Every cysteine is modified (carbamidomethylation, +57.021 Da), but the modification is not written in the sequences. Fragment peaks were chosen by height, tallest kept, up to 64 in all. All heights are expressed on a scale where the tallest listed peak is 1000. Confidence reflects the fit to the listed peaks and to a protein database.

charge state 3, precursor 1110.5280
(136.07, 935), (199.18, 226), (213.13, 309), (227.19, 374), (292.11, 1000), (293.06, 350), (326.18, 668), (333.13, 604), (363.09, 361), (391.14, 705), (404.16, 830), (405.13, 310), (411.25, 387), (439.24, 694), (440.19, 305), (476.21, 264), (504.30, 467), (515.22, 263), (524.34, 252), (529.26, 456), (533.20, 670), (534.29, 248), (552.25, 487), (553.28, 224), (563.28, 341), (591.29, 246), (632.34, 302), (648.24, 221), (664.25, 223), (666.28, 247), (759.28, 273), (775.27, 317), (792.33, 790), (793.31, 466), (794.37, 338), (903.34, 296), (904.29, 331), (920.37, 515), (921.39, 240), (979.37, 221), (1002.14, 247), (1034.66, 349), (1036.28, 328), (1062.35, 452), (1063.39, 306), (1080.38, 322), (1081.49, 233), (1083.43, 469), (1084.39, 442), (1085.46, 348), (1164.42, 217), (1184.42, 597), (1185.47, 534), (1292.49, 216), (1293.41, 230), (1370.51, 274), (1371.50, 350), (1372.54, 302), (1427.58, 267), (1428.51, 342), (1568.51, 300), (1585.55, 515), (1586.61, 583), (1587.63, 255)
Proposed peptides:
- GAYVLSDSEGTPDIILIGTGGETYQCVEAGEK, probability 0.99
PTMs: only the fixed ones | Chemical formula: C143H225N35O54S | Calculated mass: 3328.5657 Da | Precursor mass error: -1.1 ppm | Explained intensity: 54% | From protein: Transketolase (Tery_0450, Q119B5) | Protein positions: 547-578 | Taxon: Trichodesmium erythraeum | Observed mass: 3328.562 Da | Stretches of unproven order: G1-Y3, D7-G10, P12-D13, G18-T19, G21-E22, G30-K32
Ions assigned:
y3	333.13
y4	404.16
y5	533.20
y6	632.34
y7	792.33
y8	920.37
y9	1083.43
y10	1184.42
y12	1370.51
y13	1427.58
y15	1585.55
b3	292.11
b4	391.14
b5	504.30
b6	591.29
b10	979.37
b11	1080.38
b13	1292.49
y5-H2O	515.22
y8-NH3	903.34
y15-NH3	1568.51
a5	476.21
b8-H2O or y7-NH3	775.27
Imm-Y	136.07
y4+i	405.13
y5+i	534.29
y8+i	921.39
b11+i	1081.49
y10+i	1185.47
y15+i	1586.61

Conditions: The sample was sourced from Trichodesmium erythraeum IMS101. Conditions of this sample: strain: IMS101. Proteins were proteolysed with trypsin. Data acquired on Orbitrap Fusion. Fragment masses are of low resolution, good to about 0.5 m/z.